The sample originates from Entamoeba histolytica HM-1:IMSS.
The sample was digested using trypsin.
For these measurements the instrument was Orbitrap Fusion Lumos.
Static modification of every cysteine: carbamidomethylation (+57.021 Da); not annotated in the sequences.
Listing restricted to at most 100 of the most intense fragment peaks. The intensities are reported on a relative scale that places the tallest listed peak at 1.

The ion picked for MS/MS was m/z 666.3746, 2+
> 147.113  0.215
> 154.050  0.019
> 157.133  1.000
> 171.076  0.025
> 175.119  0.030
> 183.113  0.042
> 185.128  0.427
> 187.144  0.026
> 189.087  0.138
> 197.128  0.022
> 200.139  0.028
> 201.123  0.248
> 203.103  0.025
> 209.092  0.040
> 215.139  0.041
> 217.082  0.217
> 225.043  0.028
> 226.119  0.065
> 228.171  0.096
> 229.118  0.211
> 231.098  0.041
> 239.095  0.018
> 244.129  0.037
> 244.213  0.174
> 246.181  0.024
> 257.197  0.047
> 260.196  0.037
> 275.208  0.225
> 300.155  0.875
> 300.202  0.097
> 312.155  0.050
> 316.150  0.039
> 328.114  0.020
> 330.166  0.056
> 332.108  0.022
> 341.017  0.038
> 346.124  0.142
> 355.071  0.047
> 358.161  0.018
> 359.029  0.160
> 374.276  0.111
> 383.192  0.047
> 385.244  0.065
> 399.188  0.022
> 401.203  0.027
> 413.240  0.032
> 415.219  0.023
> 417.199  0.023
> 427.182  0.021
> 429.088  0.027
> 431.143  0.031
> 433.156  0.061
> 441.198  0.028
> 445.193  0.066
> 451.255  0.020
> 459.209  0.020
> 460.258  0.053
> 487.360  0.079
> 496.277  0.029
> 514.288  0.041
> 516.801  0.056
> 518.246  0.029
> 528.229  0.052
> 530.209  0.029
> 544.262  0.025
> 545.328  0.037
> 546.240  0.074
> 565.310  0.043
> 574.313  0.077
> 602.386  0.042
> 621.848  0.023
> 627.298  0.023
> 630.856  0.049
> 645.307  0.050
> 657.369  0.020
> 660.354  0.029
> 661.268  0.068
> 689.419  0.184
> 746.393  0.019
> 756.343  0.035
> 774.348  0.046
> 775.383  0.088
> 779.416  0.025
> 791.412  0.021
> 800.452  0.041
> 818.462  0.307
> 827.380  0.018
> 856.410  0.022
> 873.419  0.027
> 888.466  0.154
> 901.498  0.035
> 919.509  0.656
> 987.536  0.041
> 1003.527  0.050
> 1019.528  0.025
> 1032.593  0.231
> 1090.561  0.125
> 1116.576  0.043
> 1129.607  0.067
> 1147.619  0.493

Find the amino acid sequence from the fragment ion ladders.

Converting the precursor at m/z 666.3746 (2+) to neutral mass gives 1330.735 Da.

From a start of water plus a proton (19.018), the y ions read from the C-terminal end:
y1 147.113: +128.095 = K
y2 275.208: +128.095 = K
y3 374.276: +99.068 = V
y4 487.360: +113.084 = L/I
y5 602.386: +115.026 = D
y6 689.419: +87.033 = S
y7 818.462: +129.043 = E
y8 919.509: +101.047 = T
y9 1032.593: +113.084 = L/I
y10 1147.619: +115.026 = D
Final y -> MH+: 184.12 = a gap, perhaps A + L/I

Stepping through the b ions from the N-terminus, beginning from a proton (1.007):
b2 185.128: +184.121 = a gap, perhaps A + L/I
b3 300.155: +115.027 = D
b4 413.240: +113.085 = L/I
b5 514.288: +101.048 = T

Result: [184.121 Da]DLTESDLVKK, incomplete where a mass is shown. Mass does not tell L from I, so L stands for either.

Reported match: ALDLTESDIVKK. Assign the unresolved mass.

184.121: AL, 184.121 by calculation
The peptide's calculated mass is 1330.734 Da.

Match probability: 99%
Matched peaks: [(147.113, "y1"), (275.208, "y2"), (374.276, "y3"), (487.360, "y4"), (602.386, "y5"), (689.419, "y6"), (818.462, "y7"), (919.509, "y8"), (460.258, "y8²⁺"), (1032.593, "y9"), (516.801, "y9²⁺"), (1147.619, "y10"), (574.313, "y10²⁺"), (630.856, "y11²⁺"), (185.128, "b2"), (300.155, "b3"), (413.240, "b4"), (514.288, "b5"), (257.197, "y2-H2O"), (800.452, "y7-H2O"), (901.498, "y8-H2O"), (451.255, "y8-H2O²⁺"), (1129.607, "y10-H2O"), (565.310, "y10-H2O²⁺"), (621.848, "y11-H2O²⁺"), (496.277, "b5-H2O"), (827.380, "b8-H2O"), (157.133, "a2"), (385.244, "a4"), (657.369, "precursor-H2O²⁺"), (187.144, "int(LT-CO)"), (189.087, "int(ES-CO)"), (197.128, "int(LT-H2O)"), (201.123, "int(LD-CO)"), (203.103, "int(TE-CO)"), (215.139, "int(LT)"), (217.082, "int(ES)"), (228.171, "int(VK)"), (229.118, "int(LD)"), (231.098, "int(TE)"), (312.155, "int(DLT-H2O)"), (316.150, "int(SDI)"), (330.166, "int(DLT)"), (332.108, "int(ESD)"), (415.219, "int(SDIV)"), (433.156, "int(TESD)"), (445.193, "int(ESDI)"), (459.209, "int(DLTE)")]